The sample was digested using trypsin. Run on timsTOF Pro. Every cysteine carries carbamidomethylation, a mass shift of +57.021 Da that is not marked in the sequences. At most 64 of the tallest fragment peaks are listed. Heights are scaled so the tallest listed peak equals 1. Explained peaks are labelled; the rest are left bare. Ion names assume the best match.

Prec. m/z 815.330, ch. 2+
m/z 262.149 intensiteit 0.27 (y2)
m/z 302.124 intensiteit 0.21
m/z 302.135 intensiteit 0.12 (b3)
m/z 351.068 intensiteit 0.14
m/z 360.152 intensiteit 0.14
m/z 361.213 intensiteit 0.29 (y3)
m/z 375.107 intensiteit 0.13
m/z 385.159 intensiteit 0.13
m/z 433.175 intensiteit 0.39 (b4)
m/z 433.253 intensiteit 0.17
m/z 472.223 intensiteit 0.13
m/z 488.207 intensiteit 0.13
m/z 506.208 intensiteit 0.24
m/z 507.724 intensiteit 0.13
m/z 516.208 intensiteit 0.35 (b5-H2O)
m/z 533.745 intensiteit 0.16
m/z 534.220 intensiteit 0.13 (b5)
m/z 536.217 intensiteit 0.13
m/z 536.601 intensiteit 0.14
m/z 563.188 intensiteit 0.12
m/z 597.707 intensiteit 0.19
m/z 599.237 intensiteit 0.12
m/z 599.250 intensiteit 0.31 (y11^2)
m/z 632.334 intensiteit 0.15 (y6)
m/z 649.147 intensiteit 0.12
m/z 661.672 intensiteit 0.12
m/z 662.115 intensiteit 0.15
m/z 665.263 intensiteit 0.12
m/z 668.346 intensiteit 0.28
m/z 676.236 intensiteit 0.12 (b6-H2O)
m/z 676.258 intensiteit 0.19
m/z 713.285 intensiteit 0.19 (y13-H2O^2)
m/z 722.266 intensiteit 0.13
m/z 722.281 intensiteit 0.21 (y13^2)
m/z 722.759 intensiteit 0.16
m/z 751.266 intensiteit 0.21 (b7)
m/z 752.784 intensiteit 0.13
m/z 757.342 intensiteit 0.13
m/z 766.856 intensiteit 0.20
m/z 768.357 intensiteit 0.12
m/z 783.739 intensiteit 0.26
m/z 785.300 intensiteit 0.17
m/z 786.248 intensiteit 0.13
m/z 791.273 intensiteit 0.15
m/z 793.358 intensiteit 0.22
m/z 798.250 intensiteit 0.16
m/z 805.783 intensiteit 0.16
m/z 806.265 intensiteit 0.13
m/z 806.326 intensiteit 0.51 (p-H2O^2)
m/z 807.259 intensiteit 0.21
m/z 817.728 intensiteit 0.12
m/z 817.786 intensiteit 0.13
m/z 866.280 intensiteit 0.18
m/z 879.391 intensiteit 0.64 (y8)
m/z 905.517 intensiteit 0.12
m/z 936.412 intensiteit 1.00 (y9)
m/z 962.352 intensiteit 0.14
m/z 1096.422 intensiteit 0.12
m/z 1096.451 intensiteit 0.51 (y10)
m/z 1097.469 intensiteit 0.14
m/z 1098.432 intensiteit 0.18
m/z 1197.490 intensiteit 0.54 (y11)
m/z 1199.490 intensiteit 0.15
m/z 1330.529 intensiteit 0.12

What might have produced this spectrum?
SVDMTCGSCAEAVSR [very high, 99%]

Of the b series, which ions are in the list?
b3, b4, b5 and b7.

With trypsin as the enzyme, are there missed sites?
There are none.

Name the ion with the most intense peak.
m/z 936.412 is labelled y9, which refers to the last 9 residues (GSCAEAVSR), charge 1+.

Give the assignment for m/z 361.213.
m/z: 361.213 | Ion: y3 | Description: the last 3 residues (VSR), charge 1+